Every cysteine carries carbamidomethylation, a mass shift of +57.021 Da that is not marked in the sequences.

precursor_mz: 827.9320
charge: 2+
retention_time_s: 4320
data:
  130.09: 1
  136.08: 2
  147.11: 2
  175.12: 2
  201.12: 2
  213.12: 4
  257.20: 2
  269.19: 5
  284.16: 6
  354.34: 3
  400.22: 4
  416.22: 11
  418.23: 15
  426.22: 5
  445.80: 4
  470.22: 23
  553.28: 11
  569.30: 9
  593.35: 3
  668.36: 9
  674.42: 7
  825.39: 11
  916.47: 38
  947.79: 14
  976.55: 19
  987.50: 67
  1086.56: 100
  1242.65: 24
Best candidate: [Formyl]-IAAEGVVASYIHPGSR (highly likely)
Molecular formula: C73H115N21O23
Calculated mass: 1653.8475 Da
Explained intensity: 76%
Bond coverage: 10 of 15
Observed mass: 1653.849 Da
Stretches of unproven order: I1-A2, S9-I11, P13-S15
Fragment annotation:
m/z 136.08: imm(Y)
m/z 175.12: y(1)
m/z 213.12: b(2)
m/z 284.16: b(3)
m/z 416.22: y(4)
m/z 470.22: b(5)
m/z 553.28: y(5)
m/z 569.30: b(6)
m/z 668.36: b(7)
m/z 916.47: y(8)
m/z 987.50: y(9)
m/z 1086.56: y(10)
m/z 1242.65: y(12)

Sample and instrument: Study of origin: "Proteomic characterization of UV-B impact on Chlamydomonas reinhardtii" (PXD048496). In terms of species, the sample is from Chlamydomonas reinhardtii. The sample: material: cells, membrane-enriched pellet; treatment: UV-B; time: 16 h; medium: High Salt Medium. The protease here was trypsin. Instrument | Q Exactive HF.